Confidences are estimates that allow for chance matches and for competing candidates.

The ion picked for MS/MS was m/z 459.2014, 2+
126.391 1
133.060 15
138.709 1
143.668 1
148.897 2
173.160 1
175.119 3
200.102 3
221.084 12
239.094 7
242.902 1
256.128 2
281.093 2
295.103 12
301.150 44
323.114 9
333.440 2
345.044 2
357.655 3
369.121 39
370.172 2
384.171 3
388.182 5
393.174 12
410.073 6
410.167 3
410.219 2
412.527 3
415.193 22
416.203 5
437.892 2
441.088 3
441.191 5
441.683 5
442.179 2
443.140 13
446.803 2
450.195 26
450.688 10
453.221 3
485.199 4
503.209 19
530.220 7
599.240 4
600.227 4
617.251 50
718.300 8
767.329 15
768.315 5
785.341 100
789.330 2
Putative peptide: GAATSDNPAN - confident, 99%
Molecular formula: C35H56N12O17 | Precursor error: -0.4 ppm | Protein match: TRAM domain-containing protein (NVIE_003690, A0A060HGU0) | Observed mass: 916.388 Da | Cleavage: one end was not made by the enzyme
Annotation: 133.060 y1, 415.193 y4, 530.220 y5, 718.300 y7, 789.330 y8, 200.102 b3, 301.150 b4, 388.182 b5, 503.209 b6, 617.251 b7, 785.341 b9, 370.172 b5-H2O, 485.199 b6-H2O, 599.240 b7-H2O, 600.227 b7-NH3, 767.329 b9-H2O, 768.315 b9-NH3, 450.195 p-H2O 2+, 450.688 p-NH3 2+

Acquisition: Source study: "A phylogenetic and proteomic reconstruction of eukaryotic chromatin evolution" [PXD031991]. Conditions of this sample: organism: Acanthamoeba castellanii; extract: acid-extracted histones. Cleaved with trypsin. MS instrument: Orbitrap Fusion Lumos | fragmentation: CID.